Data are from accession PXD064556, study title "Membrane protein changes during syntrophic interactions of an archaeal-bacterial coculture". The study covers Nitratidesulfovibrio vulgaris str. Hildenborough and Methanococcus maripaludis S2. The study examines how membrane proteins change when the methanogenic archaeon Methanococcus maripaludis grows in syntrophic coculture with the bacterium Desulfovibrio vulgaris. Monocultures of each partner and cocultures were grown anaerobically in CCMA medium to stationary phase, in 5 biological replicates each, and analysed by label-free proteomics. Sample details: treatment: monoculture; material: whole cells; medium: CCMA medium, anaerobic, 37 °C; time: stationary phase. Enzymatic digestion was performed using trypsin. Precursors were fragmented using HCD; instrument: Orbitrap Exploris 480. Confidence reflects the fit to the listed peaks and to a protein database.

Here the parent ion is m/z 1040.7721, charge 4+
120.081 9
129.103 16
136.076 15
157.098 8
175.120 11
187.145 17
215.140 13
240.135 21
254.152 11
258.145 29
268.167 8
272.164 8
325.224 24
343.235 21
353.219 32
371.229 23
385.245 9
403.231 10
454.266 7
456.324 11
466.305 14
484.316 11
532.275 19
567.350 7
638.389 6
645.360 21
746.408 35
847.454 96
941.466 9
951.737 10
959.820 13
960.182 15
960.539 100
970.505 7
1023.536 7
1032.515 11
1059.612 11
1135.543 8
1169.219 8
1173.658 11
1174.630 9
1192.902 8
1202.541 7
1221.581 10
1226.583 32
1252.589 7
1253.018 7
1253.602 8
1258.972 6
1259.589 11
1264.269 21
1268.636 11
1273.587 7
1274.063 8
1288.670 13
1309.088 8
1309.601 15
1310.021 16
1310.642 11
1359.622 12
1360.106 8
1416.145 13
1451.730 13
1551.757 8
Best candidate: VGTIITATGYDEFDATKKEEYGYGVYDNVITTLEVER
How sure: good
Other contenders: none close
Precursor mass error: +10.4 ppm
Share of listed intensity explained: 60%
Bonds covered: 15 of 36
Organism: Methanococcus maripaludis
Fragment annotation: 120.081: immonium F | 129.103: a2 | 136.076: immonium Y | 157.098: b2 | 175.120: y1 | 187.145: internal TI-CO | 215.140: internal TI | 240.135: b3-H2O | 258.145: b3 | 343.235: a4 | 353.219: b4-H2O | 371.229: b4 | 385.245: internal GTII | 403.231: y3 | 466.305: b5-H2O | 484.316: b5 | 532.275: y4 | 567.350: b6-H2O | 638.389: b7-H2O | 645.360: y5 | 746.408: y6 | 847.454: y7 | 960.539: y8 | 1059.612: y9 | 1173.658: y10 | 1288.670: y11 | 1451.730: y12